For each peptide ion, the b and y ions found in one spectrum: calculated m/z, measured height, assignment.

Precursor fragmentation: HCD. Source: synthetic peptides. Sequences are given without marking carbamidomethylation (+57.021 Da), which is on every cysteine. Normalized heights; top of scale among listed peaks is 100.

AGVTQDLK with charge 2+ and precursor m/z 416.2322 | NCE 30
1) 129.066, 11 b2
2) 147.113, 12 y1
3) 228.134, 6 b3
4) 260.197, 31 y2
5) 302.669, 3 y5^2
6) 329.182, 4 b4
7) 352.203, 3 y6^2
8) 375.224, 17 y3
9) 503.282, 14 y4
10) 604.330, 100 y5
11) 703.398, 19 y6
12) 760.420, 41 y7

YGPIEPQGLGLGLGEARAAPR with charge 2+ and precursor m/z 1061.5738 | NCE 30
1) 175.119, 6 y1
2) 272.172, 7 y2
3) 318.145, 5 b3
4) 343.209, 5 y3
5) 414.246, 5 y4
6) 431.229, 3 b4
7) 560.271, 9 b5
8) 584.333, 1 y12^2
9) 640.875, 1 y13^2
10) 641.384, 16 y6
11) 669.386, 4 y14^2
12) 781.942, 100 y16^2
13) 785.383, 3 b7
14) 827.448, 2 y8
15) 842.404, 1 b8
16) 846.463, 5 y17^2
17) 951.531, 11 y19^2
18) 955.488, 4 b9
19) 980.042, 5 y20^2
20) 997.554, 3 y10
21) 1125.594, 2 b11
22) 1167.659, 4 y12
23) 1337.765, 2 y14
24) 1562.876, 7 y16

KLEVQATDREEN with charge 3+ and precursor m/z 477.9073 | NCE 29
1) 133.061, 62 y1
2) 242.186, 11 b2
3) 262.103, 1 y2
4) 299.682, 41 b5^2
5) 335.200, 7 b6^2
6) 371.229, 33 b3
7) 382.164, 12 y6^2
8) 385.724, 7 b7^2
9) 417.683, 3 y7^2
10) 470.297, 100 b4
11) 521.288, 6 b9^2
12) 547.247, 17 y4
13) 585.809, 15 b10^2
14) 598.356, 51 b5
15) 650.331, 57 b11^2
16) 662.274, 67 y5
17) 669.393, 35 b6
18) 763.322, 80 y6
19) 834.359, 60 y7

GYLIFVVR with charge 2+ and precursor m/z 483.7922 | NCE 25
1) 175.119, 4 y1
2) 221.092, 41 b2
3) 260.666, 1 y4^2
4) 274.187, 4 y2
5) 317.208, 3 y5^2
6) 334.176, 48 b3
7) 373.256, 13 y3
8) 373.750, 6 y6^2
9) 447.260, 5 b4
10) 455.281, 1 y7^2
11) 520.324, 100 y4
12) 594.329, 1 b5
13) 633.408, 78 y5
14) 693.397, 1 b6
15) 746.492, 47 y6

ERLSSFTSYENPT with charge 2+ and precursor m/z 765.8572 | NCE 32
1) 120.066, 1 y1
2) 217.118, 100 y2
3) 286.151, 2 b2
4) 331.161, 9 y3
5) 360.687, 1 b6^2
6) 399.235, 1 b3
7) 411.211, 1 b7^2
8) 454.727, 1 b8^2
9) 460.204, 1 y4
10) 486.267, 2 b4
11) 536.259, 1 b9^2
12) 573.299, 2 b5
13) 600.780, 1 b10^2
14) 623.267, 1 y5
15) 657.802, 1 b11^2
16) 706.328, 1 b12^2
17) 720.367, 6 b6
18) 821.415, 7 b7
19) 908.447, 12 b8
20) 1071.510, 11 b9
21) 1200.553, 30 b10
22) 1314.596, 46 b11

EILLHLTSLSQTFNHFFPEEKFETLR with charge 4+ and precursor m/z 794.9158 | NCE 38
1) 175.119, 42 y1
2) 243.134, 77 b2
3) 288.203, 9 y2
4) 356.218, 30 b3
5) 389.251, 32 y3
6) 397.232, 10 y6^2
7) 461.753, 3 y7^2
8) 469.302, 7 b4
9) 518.293, 42 y4
10) 574.801, 22 y9^2
11) 606.361, 22 b5
12) 648.335, 13 y10^2
13) 665.362, 100 y5
14) 719.445, 19 b6
15) 752.388, 4 b19^3
16) 790.399, 9 y12^2
17) 793.457, 27 y6
18) 795.402, 19 b20^3
19) 847.420, 6 y13^2
20) 867.962, 5 b15^2
21) 907.525, 8 b8
22) 922.499, 20 y7
23) 941.497, 4 b16^2
24) 971.478, 10 y15^2
25) 1016.538, 8 y25^3
26) 1020.609, 5 b9
27) 1051.542, 13 y8
28) 1079.024, 6 y17^2
29) 1107.641, 4 b10
30) 1135.566, 4 y18^2
31) 1148.595, 61 y9
32) 1179.082, 5 y19^2
33) 1229.605, 4 y20^2
34) 1295.663, 33 y10
35) 1442.731, 17 y11
36) 1579.790, 5 y12

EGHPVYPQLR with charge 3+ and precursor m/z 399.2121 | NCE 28
1) 175.119, 12 y1
2) 187.071, 2 b2
3) 257.161, 50 y4^2
4) 288.203, 21 y2
5) 324.130, 13 b3
6) 416.262, 24 y3
7) 421.183, 3 b4
8) 513.314, 100 y4
9) 520.251, 24 b5
10) 533.793, 3 y9^2
11) 676.378, 7 y5
12) 683.315, 11 b6

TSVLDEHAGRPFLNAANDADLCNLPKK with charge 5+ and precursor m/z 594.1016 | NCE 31
1) 147.113, 25 y1
2) 189.087, 61 b2
3) 275.208, 13 y2
4) 288.155, 5 b3
5) 300.197, 3 y5^2
6) 372.261, 100 y3
7) 380.213, 17 y6^2
8) 436.755, 33 y7^2
9) 485.345, 17 y4
10) 494.268, 16 y8^2
11) 513.263, 6 b14^3
12) 516.266, 7 b5
13) 529.787, 14 y9^2
14) 536.943, 5 b15^3
15) 582.294, 3 b11^2
16) 587.300, 11 y10^2
17) 599.388, 35 y5
18) 636.978, 3 b18^3
19) 644.322, 8 y11^2
20) 655.828, 2 b12^2
21) 679.840, 5 y12^2
22) 705.365, 5 y19^3
23) 712.370, 8 b13^2
24) 715.359, 4 y13^2
25) 729.044, 8 y20^3
26) 759.418, 67 y6
27) 769.392, 18 b14^2
28) 772.380, 2 y14^2
29) 774.731, 8 y21^3
30) 782.368, 4 b7
31) 804.910, 16 b15^2
32) 840.429, 14 b16^2
33) 853.405, 3 b8
34) 856.087, 8 y23^3
35) 872.502, 25 y7
36) 893.782, 8 y24^3
37) 897.450, 7 b17^2
38) 954.964, 17 b18^2
39) 987.529, 33 y8
40) 990.482, 4 b19^2
41) 1047.996, 4 b20^2
42) 1058.566, 8 y9
43) 1173.593, 5 y10
44) 1287.636, 4 y11